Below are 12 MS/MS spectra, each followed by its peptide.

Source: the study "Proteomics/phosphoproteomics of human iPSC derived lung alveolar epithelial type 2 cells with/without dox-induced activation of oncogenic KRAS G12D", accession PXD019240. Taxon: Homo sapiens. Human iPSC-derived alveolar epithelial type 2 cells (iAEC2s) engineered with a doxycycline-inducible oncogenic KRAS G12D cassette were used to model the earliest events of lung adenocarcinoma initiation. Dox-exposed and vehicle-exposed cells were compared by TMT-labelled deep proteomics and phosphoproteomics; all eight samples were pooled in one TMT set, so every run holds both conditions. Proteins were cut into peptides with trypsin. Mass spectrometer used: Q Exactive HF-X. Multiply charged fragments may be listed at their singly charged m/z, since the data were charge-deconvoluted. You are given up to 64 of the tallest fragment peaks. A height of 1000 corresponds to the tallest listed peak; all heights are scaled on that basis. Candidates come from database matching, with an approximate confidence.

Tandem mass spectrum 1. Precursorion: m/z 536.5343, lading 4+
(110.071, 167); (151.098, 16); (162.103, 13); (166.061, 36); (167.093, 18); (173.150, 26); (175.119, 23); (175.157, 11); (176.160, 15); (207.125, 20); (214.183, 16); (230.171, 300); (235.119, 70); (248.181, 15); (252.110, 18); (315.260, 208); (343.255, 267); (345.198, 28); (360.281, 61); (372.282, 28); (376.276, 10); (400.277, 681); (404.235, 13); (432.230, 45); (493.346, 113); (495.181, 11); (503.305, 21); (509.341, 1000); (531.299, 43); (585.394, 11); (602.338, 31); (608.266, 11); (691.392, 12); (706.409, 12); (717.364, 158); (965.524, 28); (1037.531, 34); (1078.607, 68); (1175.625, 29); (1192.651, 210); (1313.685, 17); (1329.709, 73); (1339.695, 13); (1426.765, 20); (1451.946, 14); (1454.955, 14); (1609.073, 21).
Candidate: [TMT6plex]-DSVADPHNLK[TMT6plex]IC[Carbamidomethyl]C[Carbamidomethyl]R (confident)
Monoisotopic mass: 2142.1080 Da
Explained intensity: 32%
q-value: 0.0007
Stretches of unproven order: none
Explained peaks:
- y1, 175.119
- y3, 495.181
- y4, 608.266
- y5, 965.524
- y6, 1078.607
- y7, 1192.651
- y8, 1329.709
- y9, 1426.765
- b1, 345.198
- b2, 432.230
- b3, 531.299
- b4, 602.338
- b5, 717.364
- y7-NH3, 1175.625
- a2, 404.235
- a3, 503.305
- NLK[TMT6plex] internal, 585.394
- immonium H, 110.071
- tag ion, 230.171

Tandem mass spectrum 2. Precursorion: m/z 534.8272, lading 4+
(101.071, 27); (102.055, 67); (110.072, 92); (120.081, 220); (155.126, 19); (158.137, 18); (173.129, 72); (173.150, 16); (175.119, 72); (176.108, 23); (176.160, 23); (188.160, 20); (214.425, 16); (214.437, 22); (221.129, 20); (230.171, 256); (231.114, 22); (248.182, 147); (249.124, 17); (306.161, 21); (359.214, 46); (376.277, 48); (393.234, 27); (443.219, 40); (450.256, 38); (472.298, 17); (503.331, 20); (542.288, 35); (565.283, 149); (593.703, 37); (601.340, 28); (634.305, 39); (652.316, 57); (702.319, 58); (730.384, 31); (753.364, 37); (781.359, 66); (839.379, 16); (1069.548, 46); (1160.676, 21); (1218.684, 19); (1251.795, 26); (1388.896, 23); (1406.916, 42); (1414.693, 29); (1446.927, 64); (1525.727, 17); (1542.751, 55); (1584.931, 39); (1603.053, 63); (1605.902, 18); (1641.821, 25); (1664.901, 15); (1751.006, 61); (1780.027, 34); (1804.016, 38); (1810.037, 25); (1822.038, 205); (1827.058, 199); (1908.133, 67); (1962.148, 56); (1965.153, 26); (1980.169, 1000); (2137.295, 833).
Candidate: [TMT6plex]-EIEEMK[TMT6plex]QGK[TMT6plex]K[TMT6plex] (fairly confident)
Monoisotopic mass: 2135.2796 Da
Explained intensity: 12%
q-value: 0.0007
Taxon: Homo sapiens
Stretches of unproven order: M5-K6, Q7-K9
Explained peaks:
- y1, 376.277
- y6, 1406.916
- b1, 359.214
- b2, 472.298
- b3, 601.340
- b4, 730.384
- b6, 1218.684
- immonium Q, 101.071
- immonium E, 102.055
- tag ion, 230.171

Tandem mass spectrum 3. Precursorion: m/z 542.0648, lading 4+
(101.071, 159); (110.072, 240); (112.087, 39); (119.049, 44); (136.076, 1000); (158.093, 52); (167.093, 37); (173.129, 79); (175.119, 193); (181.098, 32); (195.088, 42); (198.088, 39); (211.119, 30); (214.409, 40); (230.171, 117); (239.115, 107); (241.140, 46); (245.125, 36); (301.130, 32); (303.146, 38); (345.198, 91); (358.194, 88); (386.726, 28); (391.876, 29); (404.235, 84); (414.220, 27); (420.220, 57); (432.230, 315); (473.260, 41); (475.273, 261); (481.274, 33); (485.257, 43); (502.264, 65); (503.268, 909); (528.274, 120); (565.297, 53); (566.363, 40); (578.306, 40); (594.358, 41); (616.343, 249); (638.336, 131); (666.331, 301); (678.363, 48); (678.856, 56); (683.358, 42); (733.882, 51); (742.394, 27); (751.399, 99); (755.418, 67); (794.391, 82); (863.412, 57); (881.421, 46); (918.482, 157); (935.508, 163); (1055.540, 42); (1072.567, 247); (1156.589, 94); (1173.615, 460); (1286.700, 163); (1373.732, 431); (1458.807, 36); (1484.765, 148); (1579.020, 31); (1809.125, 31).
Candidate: [TMT6plex]-HNLLASK[TMT6plex]EIHQFNR (fairly confident)
Monoisotopic mass: 2164.2271 Da
Explained intensity: 12%
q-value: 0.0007
Taxon: Homo sapiens
Stretches of unproven order: H1-N2, A5-N13
Explained peaks:
- y1, 175.119
- y10, 1458.807
- b2, 481.274
- b2^2, 241.140
- b3, 594.358
- y1-NH3, 158.093
- a3, 566.363
- immonium Q, 101.071
- immonium H, 110.072
- immonium R-NH3, 112.087
- tag ion, 230.171

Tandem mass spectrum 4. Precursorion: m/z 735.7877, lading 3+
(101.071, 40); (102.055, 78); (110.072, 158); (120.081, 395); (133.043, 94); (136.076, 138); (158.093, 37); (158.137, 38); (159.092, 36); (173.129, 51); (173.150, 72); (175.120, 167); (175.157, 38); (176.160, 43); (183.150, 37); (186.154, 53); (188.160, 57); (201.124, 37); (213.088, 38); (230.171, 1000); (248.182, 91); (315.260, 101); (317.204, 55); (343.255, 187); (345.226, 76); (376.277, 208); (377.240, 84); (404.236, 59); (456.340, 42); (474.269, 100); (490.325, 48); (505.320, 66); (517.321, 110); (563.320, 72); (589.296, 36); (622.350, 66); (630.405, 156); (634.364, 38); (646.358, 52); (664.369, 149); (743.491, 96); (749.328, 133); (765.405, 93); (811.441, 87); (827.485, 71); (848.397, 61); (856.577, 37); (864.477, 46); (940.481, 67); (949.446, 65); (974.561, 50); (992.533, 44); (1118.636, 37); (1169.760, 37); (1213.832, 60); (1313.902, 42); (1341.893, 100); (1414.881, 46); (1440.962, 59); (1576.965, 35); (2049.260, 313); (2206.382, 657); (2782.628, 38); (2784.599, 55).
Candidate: [TMT6plex]-SSLIILK[TMT6plex]QVMEEK[TMT6plex] (confident)
Monoisotopic mass: 2204.3423 Da
Explained intensity: 35%
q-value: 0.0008
Taxon: Homo sapiens
Stretches of unproven order: none
Explained peaks:
- y1, 376.277
- y2, 505.320
- y3, 634.364
- y4, 765.405
- y5, 864.477
- y6, 992.533
- b1, 317.204
- b2, 404.236
- b3, 517.321
- b4, 630.405
- b5, 743.491
- b6, 856.577
- b7, 1213.832
- b8, 1341.893
- b9, 1440.962
- a8, 1313.902
- immonium Q, 101.071
- immonium E, 102.055
- tag ion, 230.171

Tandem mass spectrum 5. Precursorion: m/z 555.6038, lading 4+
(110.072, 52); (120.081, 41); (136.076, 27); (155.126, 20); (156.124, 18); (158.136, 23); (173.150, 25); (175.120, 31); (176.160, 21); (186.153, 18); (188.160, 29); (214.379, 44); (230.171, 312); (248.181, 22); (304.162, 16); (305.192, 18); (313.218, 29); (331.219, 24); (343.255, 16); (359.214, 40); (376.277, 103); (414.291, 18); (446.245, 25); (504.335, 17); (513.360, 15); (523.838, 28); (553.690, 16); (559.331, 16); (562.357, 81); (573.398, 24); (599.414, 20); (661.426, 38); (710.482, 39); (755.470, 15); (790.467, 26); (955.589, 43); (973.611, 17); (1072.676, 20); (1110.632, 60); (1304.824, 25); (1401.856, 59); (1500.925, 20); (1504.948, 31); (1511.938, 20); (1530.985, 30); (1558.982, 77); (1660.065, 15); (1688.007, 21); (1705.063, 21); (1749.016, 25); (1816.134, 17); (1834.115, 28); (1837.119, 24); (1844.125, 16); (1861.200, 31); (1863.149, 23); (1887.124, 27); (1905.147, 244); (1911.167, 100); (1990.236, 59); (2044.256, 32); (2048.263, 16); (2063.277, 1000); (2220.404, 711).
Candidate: [TMT6plex]-ESIK[TMT6plex]GVK[TMT6plex]EVWK[TMT6plex] (fairly confident)
Monoisotopic mass: 2218.3861 Da
Explained intensity: 21%
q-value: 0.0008
Taxon: Homo sapiens
Stretches of unproven order: K4-G5
Explained peaks:
- y1, 376.277
- y2, 562.357
- y3, 661.426
- y3^2, 331.219
- y4, 790.467
- y10, 1861.200
- b1, 359.214
- b2, 446.245
- b3, 559.331
- b5, 973.611
- b6, 1072.676
- b8, 1558.982
- b10, 1844.125
- a8, 1530.985
- a10, 1816.134
- tag ion, 230.171

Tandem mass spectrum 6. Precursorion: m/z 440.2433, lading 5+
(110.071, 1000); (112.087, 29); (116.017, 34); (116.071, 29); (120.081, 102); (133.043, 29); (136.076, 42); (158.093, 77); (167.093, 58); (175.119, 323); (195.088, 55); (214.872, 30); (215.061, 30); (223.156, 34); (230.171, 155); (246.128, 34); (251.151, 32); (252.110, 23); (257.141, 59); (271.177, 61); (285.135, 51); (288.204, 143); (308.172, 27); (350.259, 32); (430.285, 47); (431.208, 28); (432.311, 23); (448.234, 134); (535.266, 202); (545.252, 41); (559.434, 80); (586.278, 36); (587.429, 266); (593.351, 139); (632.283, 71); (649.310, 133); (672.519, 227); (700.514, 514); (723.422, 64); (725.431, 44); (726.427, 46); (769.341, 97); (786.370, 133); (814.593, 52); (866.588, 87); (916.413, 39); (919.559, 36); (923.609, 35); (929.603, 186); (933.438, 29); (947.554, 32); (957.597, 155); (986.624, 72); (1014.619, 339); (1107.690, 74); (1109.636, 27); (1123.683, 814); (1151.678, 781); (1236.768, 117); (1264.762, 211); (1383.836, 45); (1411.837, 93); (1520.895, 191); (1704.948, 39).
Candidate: [TMT6plex]-K[TMT6plex]LPC[Carbamidomethyl]GHLFHNSC[Carbamidomethyl]LR (confident)
Monoisotopic mass: 2196.1814 Da
Explained intensity: 85%
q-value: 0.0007
Taxon: Homo sapiens
Stretches of unproven order: P3-C4
Explained peaks:
- y1, 175.119
- y2, 288.204
- y3, 448.234
- y4, 535.266
- y5, 649.310
- y6, 786.370
- y7, 933.438
- b1, 587.429
- b2, 700.514
- b4, 957.597
- b5, 1014.619
- b6, 1151.678
- b7, 1264.762
- b8, 1411.837
- y1-NH3, 158.093
- y2-NH3, 271.177
- y3-NH3, 431.208
- y5-NH3, 632.283
- y6-NH3, 769.341
- y7-NH3, 916.413
- a1, 559.434
- a2, 672.519
- a4, 929.603
- a5, 986.624
- a6, 1123.683
- a7, 1236.768
- a8, 1383.836
- GH-CO internal, 167.093
- GH internal, 195.088
- HL-CO internal, 223.156
- HL internal, 251.151
- HN internal, 252.110
- FH-CO internal, 257.141
- FH internal, 285.135
- GHL internal, 308.172
- immonium H, 110.071
- immonium R-NH3, 112.087
- immonium F, 120.081
- immonium C(cam), 133.043
- tag ion, 230.171

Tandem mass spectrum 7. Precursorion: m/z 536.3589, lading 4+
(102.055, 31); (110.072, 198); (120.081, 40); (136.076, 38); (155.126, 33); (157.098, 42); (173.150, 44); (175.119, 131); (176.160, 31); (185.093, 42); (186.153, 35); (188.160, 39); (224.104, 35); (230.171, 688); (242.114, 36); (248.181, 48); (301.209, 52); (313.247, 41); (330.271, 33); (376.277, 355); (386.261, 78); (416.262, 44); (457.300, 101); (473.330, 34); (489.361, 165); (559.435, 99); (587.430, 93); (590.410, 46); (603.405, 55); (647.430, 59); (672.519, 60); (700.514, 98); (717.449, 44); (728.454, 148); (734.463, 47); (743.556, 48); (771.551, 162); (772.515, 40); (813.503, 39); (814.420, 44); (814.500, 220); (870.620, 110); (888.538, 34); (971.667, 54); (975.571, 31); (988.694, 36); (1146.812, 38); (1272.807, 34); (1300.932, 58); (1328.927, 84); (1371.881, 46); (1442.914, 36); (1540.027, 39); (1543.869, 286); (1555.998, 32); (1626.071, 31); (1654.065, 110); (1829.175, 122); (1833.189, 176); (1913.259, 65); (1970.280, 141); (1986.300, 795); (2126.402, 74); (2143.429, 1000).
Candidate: [TMT6plex]-K[TMT6plex]LAVTK[TMT6plex]PNNIK[TMT6plex] (confident)
Monoisotopic mass: 2141.4071 Da
Explained intensity: 38%
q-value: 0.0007
Taxon: Homo sapiens
Stretches of unproven order: none
Explained peaks:
- y1, 376.277
- y2, 489.361
- y3, 603.405
- y4, 717.449
- y5, 814.500
- y7, 1272.807
- y8, 1371.881
- y9, 1442.914
- y10, 1555.998
- b1, 587.430
- b2, 700.514
- b3, 771.551
- b4, 870.620
- b5, 971.667
- b6, 1328.927
- b8, 1540.027
- b9, 1654.065
- a1, 559.435
- a2, 672.519
- a3, 743.556
- a6, 1300.932
- a9, 1626.071
- tag ion, 230.171

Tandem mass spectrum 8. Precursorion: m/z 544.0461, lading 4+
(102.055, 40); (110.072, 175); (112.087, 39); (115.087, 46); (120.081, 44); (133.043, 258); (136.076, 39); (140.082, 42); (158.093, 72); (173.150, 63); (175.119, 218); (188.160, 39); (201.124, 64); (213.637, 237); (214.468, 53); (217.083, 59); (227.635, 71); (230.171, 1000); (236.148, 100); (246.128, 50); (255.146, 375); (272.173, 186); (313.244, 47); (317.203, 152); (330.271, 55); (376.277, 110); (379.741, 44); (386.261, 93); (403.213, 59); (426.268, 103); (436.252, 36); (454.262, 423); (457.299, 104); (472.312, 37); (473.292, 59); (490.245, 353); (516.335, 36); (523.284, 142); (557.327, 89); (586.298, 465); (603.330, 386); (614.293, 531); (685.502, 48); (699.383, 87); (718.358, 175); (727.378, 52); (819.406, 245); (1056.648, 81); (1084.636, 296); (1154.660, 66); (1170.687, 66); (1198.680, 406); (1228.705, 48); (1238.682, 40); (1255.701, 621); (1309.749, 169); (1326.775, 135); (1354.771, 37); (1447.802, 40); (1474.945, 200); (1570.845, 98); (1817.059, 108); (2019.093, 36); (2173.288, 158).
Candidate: [TMT6plex]-SHC[Carbamidomethyl]LK[TMT6plex]NGVTDLSMPR (confident)
Monoisotopic mass: 2172.1549 Da
Explained intensity: 75%
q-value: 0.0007
Taxon: Homo sapiens
Stretches of unproven order: none
Explained peaks:
- y1, 175.119
- y2, 272.173
- y3, 403.213
- y4, 490.245
- y5, 603.330
- y6, 718.358
- y7, 819.406
- b1, 317.203
- b2, 454.262
- b2^2, 227.635
- b3, 614.293
- b4, 727.378
- b5, 1084.636
- b6, 1198.680
- b7, 1255.701
- b8, 1354.771
- b10, 1570.845
- y1-NH3, 158.093
- y2-NH3, 255.146
- b2-H2O, 436.252
- b7-NH3, 1238.682
- a2, 426.268
- a3, 586.298
- a4, 699.383
- a5, 1056.648
- a6, 1170.687
- a8, 1326.775
- VT internal, 201.124
- TD internal, 217.083
- K[TMT6plex]N internal, 472.312
- immonium H, 110.072
- immonium R-NH3, 112.087
- immonium C(cam), 133.043
- tag ion, 230.171

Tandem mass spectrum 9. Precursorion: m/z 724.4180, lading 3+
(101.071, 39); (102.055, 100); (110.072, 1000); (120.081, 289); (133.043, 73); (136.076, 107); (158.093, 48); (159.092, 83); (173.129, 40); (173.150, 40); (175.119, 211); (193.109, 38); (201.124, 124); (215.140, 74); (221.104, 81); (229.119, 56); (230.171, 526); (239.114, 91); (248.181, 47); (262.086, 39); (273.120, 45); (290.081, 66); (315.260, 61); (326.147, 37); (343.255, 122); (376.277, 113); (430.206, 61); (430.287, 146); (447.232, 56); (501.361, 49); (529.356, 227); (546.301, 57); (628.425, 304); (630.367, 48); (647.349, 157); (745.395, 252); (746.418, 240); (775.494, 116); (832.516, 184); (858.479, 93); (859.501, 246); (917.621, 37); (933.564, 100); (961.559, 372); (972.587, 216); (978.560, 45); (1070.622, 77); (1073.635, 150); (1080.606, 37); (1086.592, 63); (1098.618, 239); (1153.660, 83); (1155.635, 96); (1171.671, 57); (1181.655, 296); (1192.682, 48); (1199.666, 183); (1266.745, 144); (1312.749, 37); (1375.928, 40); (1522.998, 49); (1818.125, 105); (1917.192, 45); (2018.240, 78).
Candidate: [TMT6plex]-LSVVFGEHTLLVTVSGQR (confident)
Monoisotopic mass: 2170.2313 Da
Explained intensity: 78%
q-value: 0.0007
Taxon: Homo sapiens
Stretches of unproven order: S15-Q17
Explained peaks:
- y1, 175.119
- y4, 447.232
- y5, 546.301
- y6, 647.349
- y7, 746.418
- y8, 859.501
- y9, 972.587
- y10, 1073.635
- b1, 343.255
- b2, 430.287
- b3, 529.356
- b4, 628.425
- b5, 775.494
- b6, 832.516
- b7, 961.559
- b8, 1098.618
- b9, 1199.666
- b10, 1312.749
- y1-NH3, 158.093
- y4-NH3, 430.206
- y11-H2O, 1192.682
- b8-H2O, 1080.606
- b9-H2O, 1181.655
- a1, 315.260
- a3, 501.361
- a7, 933.564
- a8, 1070.622
- a9, 1171.671
- VT-CO internal, 173.129
- VT internal, 201.124
- TL internal, 215.140
- HT-H2O internal, 221.104
- HT internal, 239.114
- SGQ internal, 273.120
- immonium Q, 101.071
- immonium E, 102.055
- immonium H, 110.072
- immonium F, 120.081
- tag ion, 230.171

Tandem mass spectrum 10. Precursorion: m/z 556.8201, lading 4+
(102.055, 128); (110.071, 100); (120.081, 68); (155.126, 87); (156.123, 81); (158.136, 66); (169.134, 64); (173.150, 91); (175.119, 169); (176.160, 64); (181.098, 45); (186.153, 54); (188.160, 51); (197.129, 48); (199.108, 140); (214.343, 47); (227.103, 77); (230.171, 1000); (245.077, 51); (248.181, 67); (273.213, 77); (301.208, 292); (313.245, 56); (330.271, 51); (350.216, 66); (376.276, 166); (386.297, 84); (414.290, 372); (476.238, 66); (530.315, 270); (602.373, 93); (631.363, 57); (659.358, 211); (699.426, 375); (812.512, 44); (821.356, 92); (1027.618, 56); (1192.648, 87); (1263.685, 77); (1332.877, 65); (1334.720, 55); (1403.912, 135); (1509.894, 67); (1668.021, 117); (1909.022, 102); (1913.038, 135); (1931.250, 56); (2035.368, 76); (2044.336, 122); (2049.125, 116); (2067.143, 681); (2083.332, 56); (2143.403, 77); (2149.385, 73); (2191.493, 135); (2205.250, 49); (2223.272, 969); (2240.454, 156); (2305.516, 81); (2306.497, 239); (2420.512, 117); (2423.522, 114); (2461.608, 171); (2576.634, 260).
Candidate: [TMT6plex]-MDETDASSAVK[TMT6plex]VK[TMT6plex]R (fairly confident)
Monoisotopic mass: 2223.2502 Da
Explained intensity: 18%
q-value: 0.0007
Taxon: Homo sapiens
Stretches of unproven order: M1-D2, E3-D5, S7-K13
Explained peaks:
- y1, 175.119
- y8, 1332.877
- y9, 1403.912
- b2, 476.238
- b5, 821.356
- immonium E, 102.055
- tag ion, 230.171

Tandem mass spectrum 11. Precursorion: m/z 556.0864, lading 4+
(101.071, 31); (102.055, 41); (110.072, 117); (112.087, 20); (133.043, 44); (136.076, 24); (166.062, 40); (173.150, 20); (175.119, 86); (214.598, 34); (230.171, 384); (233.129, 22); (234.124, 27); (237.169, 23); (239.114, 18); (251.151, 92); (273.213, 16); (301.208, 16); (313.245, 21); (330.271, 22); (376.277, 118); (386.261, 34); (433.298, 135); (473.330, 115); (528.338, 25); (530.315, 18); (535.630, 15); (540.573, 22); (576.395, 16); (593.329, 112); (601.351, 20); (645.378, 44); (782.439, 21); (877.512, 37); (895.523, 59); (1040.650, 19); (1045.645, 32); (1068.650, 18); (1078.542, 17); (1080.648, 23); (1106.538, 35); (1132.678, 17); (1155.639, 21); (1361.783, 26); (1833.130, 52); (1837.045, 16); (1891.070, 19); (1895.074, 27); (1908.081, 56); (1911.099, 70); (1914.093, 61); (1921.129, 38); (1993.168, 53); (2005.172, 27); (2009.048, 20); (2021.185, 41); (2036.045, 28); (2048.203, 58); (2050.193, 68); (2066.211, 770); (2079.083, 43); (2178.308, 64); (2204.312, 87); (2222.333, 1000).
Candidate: [TMT6plex]-ATQASK[TMT6plex]STQLK[TMT6plex]TNR (fairly confident)
Monoisotopic mass: 2220.3159 Da
Explained intensity: 15%
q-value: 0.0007
Taxon: Homo sapiens
Stretches of unproven order: T2-Q3, S5-K6, T8-Q9, L10-N13
Explained peaks:
- y1, 175.119
- y13, 1921.129
- b1, 301.208
- b3, 530.315
- b4, 601.351
- b6, 1045.645
- b7, 1132.678
- b9, 1361.783
- a1, 273.213
- immonium Q, 101.071
- immonium R-NH3, 112.087
- tag ion, 230.171

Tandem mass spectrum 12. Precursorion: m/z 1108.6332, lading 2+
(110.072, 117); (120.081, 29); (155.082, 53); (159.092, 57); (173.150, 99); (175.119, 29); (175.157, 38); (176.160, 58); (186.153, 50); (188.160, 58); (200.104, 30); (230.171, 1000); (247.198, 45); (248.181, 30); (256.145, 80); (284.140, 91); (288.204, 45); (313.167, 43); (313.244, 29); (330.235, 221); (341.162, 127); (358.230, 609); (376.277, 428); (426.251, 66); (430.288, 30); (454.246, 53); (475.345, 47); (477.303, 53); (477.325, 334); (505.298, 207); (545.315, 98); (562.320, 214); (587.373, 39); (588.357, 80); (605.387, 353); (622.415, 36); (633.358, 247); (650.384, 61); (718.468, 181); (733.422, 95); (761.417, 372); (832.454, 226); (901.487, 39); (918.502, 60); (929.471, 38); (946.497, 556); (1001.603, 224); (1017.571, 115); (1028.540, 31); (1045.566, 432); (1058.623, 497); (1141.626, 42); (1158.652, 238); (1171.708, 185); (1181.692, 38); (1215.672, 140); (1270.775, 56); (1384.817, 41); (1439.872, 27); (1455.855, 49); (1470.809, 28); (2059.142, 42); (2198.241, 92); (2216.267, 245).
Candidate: [TMT6plex]-QFGAQANVIGPWIQTK[TMT6plex] (confident)
Monoisotopic mass: 2215.2519 Da
Explained intensity: 87%
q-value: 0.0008
Taxon: Homo sapiens
Stretches of unproven order: P11-W12
Explained peaks:
- y1, 376.277
- y2, 477.325
- y3, 605.387
- y4, 718.468
- y6, 1001.603
- y7, 1058.623
- y8, 1171.708
- y9, 1270.775
- y10, 1384.817
- y11, 1455.855
- b1, 358.230
- b2, 505.298
- b3, 562.320
- b4, 633.358
- b5, 761.417
- b6, 832.454
- b7, 946.497
- b8, 1045.566
- b9, 1158.652
- b10, 1215.672
- y3-H2O, 587.373
- y3-NH3, 588.357
- b7-NH3, 929.471
- b8-NH3, 1028.540
- b9-NH3, 1141.626
- a1, 330.235
- a2, 477.303
- a5, 733.422
- a7, 918.502
- a8, 1017.571
- prec, 2216.267
- GP internal, 155.082
- AQ internal, 200.104
- PW-CO internal, 256.145
- PW internal, 284.140
- GPW internal, 341.162
- IGPW internal, 454.246
- immonium F, 120.081
- immonium W, 159.092
- tag ion, 230.171